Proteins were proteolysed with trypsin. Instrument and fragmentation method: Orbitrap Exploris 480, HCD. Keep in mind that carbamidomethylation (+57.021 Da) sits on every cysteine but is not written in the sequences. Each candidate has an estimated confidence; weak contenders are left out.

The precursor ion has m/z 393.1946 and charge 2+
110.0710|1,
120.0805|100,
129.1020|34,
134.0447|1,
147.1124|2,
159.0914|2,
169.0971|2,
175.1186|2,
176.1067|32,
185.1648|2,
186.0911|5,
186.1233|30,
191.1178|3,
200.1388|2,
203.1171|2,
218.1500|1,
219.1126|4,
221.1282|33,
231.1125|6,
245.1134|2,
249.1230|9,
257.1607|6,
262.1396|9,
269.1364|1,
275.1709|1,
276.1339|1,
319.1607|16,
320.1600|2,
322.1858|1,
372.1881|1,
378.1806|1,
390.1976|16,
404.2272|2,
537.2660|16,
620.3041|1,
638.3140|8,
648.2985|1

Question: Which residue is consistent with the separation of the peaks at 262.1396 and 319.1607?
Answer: Measured gap 57.0211 versus residue mass 57.0215: a match to glycine (G).

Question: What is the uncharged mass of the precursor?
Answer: In daltons, 784.375, from (m/z − 1.00728) × 2.

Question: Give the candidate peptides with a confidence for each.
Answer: FTFAGKD 0.99

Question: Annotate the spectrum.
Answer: 120.0805 Imm-F | 134.0447 y1 | 186.1233 GK internal | 191.1178 FA-28 internal | 219.1126 FA internal | 221.1282 a2 | 231.1125 b2-18 | 245.1134 y2-17 | 249.1230 b2 | 257.1607 AGK internal | 262.1396 y2 | 269.1364 y5^2 | 276.1339 FAG internal | 319.1607 y3 | 320.1600 TFA internal | 372.1881 y4-18 | 378.1806 b3-18 | 390.1976 y4 | 404.2272 FAGK internal | 537.2660 y5 | 620.3041 y6-18 | 638.3140 y6

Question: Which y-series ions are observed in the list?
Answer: y1, y2, y3, y4, y5 and y6.

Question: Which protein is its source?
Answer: Sucrose-binding protein (SBP, Q04672, Glycine max), residues 449 to 455 (not unique: other genes encoding it, 3).

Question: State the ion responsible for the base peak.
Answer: The peak at m/z 120.0805 is the ion Imm-F, which here means the immonium ion of phenylalanine.